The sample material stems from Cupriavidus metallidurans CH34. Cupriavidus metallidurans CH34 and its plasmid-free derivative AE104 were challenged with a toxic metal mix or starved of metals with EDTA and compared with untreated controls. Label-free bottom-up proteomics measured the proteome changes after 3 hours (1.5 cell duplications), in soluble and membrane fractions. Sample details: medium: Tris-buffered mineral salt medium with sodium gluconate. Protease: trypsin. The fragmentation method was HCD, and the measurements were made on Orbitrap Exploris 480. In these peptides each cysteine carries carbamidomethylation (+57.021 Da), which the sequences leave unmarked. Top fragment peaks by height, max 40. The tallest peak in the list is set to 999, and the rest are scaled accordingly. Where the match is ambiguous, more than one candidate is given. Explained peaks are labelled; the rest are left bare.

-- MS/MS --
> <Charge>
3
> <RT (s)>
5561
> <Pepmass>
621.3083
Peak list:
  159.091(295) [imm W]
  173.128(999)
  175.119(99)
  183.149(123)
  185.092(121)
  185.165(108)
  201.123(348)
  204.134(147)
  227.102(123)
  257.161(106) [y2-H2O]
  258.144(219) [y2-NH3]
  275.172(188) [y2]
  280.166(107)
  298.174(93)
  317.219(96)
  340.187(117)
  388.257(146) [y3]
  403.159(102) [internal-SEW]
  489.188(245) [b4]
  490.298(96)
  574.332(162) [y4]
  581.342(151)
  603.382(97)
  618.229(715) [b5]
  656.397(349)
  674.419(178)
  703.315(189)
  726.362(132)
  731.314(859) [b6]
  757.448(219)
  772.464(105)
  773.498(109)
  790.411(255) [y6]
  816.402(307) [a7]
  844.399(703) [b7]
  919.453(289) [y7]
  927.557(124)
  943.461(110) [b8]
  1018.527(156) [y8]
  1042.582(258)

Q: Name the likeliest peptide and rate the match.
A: RGCDELLVESEWLQK
Estimated confidence: firm
Likely interfering peptide: SLDGLTPELIGK, charge 2, m/z 621.85; its peaks: b2 201.123, y2 204.134, y3 317.219, y6 656.397, y7 757.448, y9 927.557, y10 1042.582